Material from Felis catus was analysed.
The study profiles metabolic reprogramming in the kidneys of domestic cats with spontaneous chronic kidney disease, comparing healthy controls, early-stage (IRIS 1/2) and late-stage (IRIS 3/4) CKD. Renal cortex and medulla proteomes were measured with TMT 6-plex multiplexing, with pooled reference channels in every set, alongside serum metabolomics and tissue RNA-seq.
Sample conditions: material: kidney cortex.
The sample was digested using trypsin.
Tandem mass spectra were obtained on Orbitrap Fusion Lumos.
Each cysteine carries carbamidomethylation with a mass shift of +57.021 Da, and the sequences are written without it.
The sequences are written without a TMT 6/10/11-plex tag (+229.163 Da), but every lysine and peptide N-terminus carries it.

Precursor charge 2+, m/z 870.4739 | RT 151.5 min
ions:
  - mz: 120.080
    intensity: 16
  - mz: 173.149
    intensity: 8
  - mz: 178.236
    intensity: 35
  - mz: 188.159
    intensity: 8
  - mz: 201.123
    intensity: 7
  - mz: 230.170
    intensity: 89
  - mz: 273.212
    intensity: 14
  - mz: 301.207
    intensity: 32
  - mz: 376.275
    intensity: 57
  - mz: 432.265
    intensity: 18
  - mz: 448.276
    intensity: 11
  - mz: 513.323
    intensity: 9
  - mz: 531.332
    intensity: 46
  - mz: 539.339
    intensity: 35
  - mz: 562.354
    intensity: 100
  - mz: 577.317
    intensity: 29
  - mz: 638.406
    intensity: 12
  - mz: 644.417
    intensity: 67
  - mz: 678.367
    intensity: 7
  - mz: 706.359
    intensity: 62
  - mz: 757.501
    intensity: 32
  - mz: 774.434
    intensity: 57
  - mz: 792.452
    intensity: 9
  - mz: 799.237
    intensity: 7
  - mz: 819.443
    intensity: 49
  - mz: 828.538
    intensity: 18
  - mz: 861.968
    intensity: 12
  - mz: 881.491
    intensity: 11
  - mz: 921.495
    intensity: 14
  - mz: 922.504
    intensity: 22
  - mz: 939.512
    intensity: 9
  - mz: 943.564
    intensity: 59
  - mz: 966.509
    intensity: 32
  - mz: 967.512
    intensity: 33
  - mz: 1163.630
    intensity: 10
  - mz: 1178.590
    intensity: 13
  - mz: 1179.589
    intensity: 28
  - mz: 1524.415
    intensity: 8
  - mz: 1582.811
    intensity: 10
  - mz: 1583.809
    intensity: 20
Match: AFEELFPDWK, 99%
Modifications: only the fixed ones; Theoretical neutral mass: 1738.9336 Da; Precursor error: -0.2 ppm; Share of listed intensity explained: 56%; Bonds covered: 8 of 9; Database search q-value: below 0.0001; From protein: Electron transfer flavoprotein-ubiquinone oxidoreductase (ETFDH, U5Q9M7); Measured neutral mass: 1738.933 Da; Residues whose order the peaks leave open: P7-D8
Peak labels:
376.28 y(1) +K
562.35 y(2) +W
774.43 y(4) +PD
921.50 y(5) +F
1163.63 y(7) +EL
301.21 b(1) +A
448.28 b(2) +F
577.32 b(3) +E
706.36 b(4) +E
819.44 b(5) +L
966.51 b(6) +F
1178.59 b(8) +PD
273.21 a(1)
678.37 a(4)
120.08 Imm-F
230.17 intact tag
967.51 b(6) 13C